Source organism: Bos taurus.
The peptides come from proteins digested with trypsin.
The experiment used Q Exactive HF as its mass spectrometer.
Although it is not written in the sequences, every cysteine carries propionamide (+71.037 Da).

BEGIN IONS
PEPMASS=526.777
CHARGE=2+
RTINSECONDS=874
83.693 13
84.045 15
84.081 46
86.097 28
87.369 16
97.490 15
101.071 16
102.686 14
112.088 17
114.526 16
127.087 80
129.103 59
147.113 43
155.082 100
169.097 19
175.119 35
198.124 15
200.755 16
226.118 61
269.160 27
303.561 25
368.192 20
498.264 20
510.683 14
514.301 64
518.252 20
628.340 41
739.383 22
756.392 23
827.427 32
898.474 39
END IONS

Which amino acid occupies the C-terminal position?
That is lysine (K).

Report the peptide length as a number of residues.
Residues: 11.

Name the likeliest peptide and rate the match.
* GPAAQNPGNVK [very strong, 99%]

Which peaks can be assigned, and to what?
84.05: imm. Q-17, 84.08: imm. K-17, 101.07: imm. Q, 127.09: a2, 129.10: y1-18, 147.11: y1, 155.08: b2, 169.10: int. PA, 198.12: a3, 226.12: b3, 368.19: int. PAAQ, 498.26: y10^2, 514.30: y5, 628.34: y6, 756.39: y7, 827.43: y8, 898.47: y9

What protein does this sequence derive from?
2-oxoglutarate dehydrogenase complex component E1 (OGDH, Q148N0), residues 889 to 899; number of other genes with the same peptide: 1.

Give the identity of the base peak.
For m/z 155.082, the assignment is b2: the first 2 residues (GP), charge 1+.